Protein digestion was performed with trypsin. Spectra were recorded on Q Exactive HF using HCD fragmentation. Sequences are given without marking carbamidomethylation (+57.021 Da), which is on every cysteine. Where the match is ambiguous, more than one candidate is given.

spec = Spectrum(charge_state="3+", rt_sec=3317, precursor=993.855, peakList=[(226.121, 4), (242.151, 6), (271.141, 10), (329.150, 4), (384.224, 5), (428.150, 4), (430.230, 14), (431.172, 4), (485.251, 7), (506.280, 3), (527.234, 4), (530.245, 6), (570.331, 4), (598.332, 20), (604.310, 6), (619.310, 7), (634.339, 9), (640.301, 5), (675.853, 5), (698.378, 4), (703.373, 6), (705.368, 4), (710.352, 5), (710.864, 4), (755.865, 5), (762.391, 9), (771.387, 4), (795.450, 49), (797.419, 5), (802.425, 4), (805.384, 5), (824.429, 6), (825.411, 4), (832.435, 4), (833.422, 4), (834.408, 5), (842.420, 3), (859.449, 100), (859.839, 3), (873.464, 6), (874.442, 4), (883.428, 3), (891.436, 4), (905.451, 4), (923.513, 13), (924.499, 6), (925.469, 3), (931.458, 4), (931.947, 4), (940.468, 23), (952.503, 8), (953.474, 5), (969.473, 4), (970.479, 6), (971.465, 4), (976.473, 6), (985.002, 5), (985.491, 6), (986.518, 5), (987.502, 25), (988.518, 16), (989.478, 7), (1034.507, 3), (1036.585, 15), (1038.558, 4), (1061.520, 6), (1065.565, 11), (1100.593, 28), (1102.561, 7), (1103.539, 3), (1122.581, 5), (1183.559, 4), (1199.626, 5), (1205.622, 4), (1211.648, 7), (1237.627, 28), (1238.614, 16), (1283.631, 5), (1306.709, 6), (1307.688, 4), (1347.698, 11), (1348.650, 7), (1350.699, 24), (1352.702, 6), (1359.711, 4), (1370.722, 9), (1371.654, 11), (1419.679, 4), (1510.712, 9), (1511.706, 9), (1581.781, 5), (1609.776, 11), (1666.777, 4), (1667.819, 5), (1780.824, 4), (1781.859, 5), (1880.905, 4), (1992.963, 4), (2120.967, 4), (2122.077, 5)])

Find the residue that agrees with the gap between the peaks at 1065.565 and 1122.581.
A gap of 57.016 fits glycine (G), residue mass 57.021.

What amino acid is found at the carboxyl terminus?
That is arginine (R).

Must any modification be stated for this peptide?
Yes, it has oxidation on M26.

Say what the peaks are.
506.280 -> y4+ | 634.339 -> y6+ +GA | 705.368 -> y7+ +A | 762.391 -> y8+ +G | 859.449 -> y9+ +P | 430.230 -> y9++ | 987.502 -> y10+ +Q | 1100.593 -> y11+ +L | 1370.722 -> y14+ +GNV | 329.150 -> b3+ +DVN | 598.332 -> b5+ +LR | 824.429 -> b7+ +PE | 952.503 -> b8+ +Q | 1065.565 -> b9+ +L | 1122.581 -> b10+ +G | 1237.627 -> b11+ +D | 619.310 -> b11++ | 1350.699 -> b12+ +I | 675.853 -> b12++ | 1510.712 -> b13+ +C | 755.865 -> b13++ | 1609.776 -> b14+ +V | 940.468 -> b17++ +GNV | 795.450 -> y9-CH4SO+ | 842.420 -> y9-NH3+ | 970.479 -> y10-NH3+ | 1036.585 -> y11-CH4SO+ | 825.411 -> b15-NH3++ | 931.458 -> b17-H2O++ | 931.947 -> b17-NH3++ | 988.518 -> b18-NH3++ | 570.331 -> a5+ | 242.151 -> int QL | 271.141 -> int VGN | 384.224 -> int GNVL | 431.172 -> int CVGN | 1511.706 -> b13+ 13C

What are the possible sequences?
DVNLRPEQLGDICVGNVLQPGAGAIM(+15.99)AR - 99%

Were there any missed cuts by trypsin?
No, none.

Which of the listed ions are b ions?
b3, b5, b7, b8, b9, b10, b11, b12, b13, b14 and b17.

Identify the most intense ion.
You are looking at y9+ at m/z 859.449, which corresponds to the last 9 residues (PGAGAIMAR), charge 1+.

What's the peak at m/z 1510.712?
The annotation at m/z 1510.712 is b13+, which stands for the first 13 residues (DVNLRPEQLGDIC), charge 1+.